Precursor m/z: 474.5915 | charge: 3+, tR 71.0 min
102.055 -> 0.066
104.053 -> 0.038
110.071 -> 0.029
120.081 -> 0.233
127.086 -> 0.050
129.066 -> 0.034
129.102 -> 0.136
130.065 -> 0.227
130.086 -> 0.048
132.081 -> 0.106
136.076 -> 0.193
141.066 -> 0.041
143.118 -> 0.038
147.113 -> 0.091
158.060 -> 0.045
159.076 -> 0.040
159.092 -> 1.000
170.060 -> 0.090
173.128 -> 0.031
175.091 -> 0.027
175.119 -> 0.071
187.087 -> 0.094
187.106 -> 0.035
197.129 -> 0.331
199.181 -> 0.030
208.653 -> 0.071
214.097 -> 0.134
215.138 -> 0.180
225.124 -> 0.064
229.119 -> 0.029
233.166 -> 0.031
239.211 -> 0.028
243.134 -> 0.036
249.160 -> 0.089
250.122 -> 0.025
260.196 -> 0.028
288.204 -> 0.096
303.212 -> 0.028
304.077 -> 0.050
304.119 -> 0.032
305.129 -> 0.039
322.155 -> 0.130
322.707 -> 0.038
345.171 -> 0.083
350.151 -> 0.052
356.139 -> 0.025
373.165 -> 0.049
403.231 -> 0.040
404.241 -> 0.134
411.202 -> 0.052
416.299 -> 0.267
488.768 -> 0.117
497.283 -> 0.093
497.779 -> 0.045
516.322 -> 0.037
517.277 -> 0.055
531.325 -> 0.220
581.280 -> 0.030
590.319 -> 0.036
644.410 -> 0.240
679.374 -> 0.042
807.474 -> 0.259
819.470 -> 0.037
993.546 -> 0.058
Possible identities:
* ELWWYLDLRK, probability 99%
Modifications: none
Explained intensity: 61%
Bond coverage: 8 of 9
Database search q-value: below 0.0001
Precursor neutral mass: 1420.753 Da
Order not fixed by the main ion series: E1-L2
Fragment annotation:
m/z 147.113: y1
m/z 303.212: y2
m/z 416.299: y3
m/z 208.653: y3(2+)
m/z 531.325: y4
m/z 644.410: y5
m/z 322.707: y5(2+)
m/z 807.474: y6
m/z 404.241: y6(2+)
m/z 993.546: y7
m/z 497.283: y7(2+)
m/z 590.319: y8(2+)
m/z 243.134: b2
m/z 129.102: y1-H2O
m/z 130.086: y1-NH3
m/z 488.768: y7-NH3(2+)
m/z 225.124: b2-H2O
m/z 411.202: b3-H2O
m/z 102.055: a1
m/z 215.138: a2
m/z 229.119: int(LD)
m/z 322.155: int(WY-CO)
m/z 345.171: int(WW-CO)
m/z 350.151: int(WY)
m/z 373.165: int(WW)
m/z 136.076: immonium Y
m/z 159.092: immonium W

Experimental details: The sample material stems from Maribacter sp. MAR_2009_72. The protease used was trypsin. Setup: Q Exactive HF, HCD.